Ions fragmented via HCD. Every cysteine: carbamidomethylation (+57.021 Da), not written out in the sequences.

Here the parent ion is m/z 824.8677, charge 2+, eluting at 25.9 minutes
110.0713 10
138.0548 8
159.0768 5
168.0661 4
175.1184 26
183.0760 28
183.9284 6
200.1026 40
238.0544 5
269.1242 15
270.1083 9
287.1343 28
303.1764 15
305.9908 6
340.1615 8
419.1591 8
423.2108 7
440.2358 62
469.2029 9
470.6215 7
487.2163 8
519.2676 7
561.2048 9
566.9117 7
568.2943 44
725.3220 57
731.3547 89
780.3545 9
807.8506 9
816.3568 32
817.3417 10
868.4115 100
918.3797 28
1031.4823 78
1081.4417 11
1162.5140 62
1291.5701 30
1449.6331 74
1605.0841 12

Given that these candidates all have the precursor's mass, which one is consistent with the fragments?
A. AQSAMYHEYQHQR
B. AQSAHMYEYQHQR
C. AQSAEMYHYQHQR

C.

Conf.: very high, 99%
Labelled peaks:
mz,ion
868.4115,y(6)
731.3547,y(5)
1031.4823,y(7)
1449.6331,y(11)
440.2358,y(3)
1162.5140,y(8)
725.3220,y(11)++
568.2943,y(4)
200.1026,b(2)
816.3568,parent-NH3++
1291.5701,y(9)
183.0760,b(2)-NH3
287.1343,b(3)
918.3797,b(8)
175.1184,y(1)
303.1764,y(2)
269.1242,b(3)-H2O
1081.4417,b(9)
110.0713,imm H
270.1083,b(3)-NH3
469.2029,b(5)-H2O
780.3545,y(12)-H2O++
487.2163,b(5)
419.1591,internal SAEM
340.1615,b(4)-H2O
423.2108,y(3)-NH3
159.0768,internal SA